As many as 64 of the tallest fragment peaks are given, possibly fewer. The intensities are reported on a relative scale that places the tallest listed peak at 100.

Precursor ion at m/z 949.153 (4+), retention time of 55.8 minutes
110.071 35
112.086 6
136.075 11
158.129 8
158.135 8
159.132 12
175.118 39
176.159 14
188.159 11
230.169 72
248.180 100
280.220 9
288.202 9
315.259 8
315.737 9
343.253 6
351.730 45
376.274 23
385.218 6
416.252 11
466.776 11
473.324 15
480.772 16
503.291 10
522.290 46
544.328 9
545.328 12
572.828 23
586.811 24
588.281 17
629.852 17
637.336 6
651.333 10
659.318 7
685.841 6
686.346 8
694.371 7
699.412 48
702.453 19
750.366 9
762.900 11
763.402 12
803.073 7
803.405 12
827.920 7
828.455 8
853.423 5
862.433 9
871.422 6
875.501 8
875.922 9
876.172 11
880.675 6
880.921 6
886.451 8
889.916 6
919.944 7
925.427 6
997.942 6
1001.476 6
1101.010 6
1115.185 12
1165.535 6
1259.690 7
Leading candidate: no peptide assigned

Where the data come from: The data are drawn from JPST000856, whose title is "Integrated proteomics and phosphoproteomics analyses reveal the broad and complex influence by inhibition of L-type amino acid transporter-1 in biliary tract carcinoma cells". Biological source: Homo sapiens. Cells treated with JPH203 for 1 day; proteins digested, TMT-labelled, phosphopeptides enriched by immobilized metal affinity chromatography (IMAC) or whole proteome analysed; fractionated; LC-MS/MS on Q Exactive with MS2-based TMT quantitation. Proteins were cut into peptides with trypsin. Measurements were performed with Q Exactive as the instrument.